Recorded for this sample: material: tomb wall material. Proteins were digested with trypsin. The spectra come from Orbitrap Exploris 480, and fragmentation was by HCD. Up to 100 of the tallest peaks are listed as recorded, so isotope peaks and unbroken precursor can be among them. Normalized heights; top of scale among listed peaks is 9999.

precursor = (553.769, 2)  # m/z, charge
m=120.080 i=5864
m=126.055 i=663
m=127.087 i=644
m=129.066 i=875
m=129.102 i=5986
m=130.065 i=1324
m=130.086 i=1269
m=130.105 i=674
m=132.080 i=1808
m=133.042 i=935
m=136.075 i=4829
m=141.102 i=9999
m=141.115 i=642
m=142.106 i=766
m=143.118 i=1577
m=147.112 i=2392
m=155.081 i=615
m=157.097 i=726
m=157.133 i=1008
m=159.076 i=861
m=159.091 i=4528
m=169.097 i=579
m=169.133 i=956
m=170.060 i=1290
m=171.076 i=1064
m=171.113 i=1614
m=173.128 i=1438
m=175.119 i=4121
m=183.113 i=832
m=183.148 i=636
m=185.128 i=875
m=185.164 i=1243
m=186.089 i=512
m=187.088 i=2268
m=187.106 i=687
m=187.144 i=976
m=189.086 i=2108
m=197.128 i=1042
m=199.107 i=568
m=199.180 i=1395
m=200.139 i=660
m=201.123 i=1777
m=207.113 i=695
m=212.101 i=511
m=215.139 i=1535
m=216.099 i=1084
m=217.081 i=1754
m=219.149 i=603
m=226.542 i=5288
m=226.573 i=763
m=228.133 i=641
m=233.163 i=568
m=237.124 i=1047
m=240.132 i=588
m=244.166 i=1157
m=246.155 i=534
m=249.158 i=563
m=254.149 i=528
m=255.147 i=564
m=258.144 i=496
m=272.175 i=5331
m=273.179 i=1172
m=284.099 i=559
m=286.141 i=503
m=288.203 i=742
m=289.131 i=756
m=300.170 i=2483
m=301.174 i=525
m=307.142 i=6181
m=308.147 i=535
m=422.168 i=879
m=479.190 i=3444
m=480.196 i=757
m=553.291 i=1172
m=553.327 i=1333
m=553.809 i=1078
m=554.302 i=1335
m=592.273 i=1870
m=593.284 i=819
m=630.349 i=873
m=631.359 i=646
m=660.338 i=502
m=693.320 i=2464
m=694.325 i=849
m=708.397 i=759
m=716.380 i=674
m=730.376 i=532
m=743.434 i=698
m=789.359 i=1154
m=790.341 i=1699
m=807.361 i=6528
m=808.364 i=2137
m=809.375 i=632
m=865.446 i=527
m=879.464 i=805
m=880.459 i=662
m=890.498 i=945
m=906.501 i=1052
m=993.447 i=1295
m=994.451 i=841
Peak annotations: 147.112 y1, 307.142 y2, 422.168 y3, 479.190 y4, 592.273 y5, 693.320 y6, 807.361 y7, 993.447 y8, 300.170 b2, 129.102 y1-H2O, 130.086 y1-NH3, 289.131 y2-H2O, 789.359 y7-H2O, 790.341 y7-NH3, 272.175 a2, 133.042 imm C(cam), 159.091 imm W, 130.105 y1-H2O isotope, 273.179 a2 isotope, 301.174 b2 isotope, 308.147 y2 isotope, 480.196 y4 isotope, 694.325 y6 isotope, 808.364 y7 isotope, 809.375 y7 2nd isotope, 994.451 y8 isotope
Proposed sequence: LWNTLGDC[+57.0215]K
ID confidence: 99%
Mods: carbamidomethylation on C8; Elemental formula: C48H75N13O15S; Precursor neutral mass: 1105.523 Da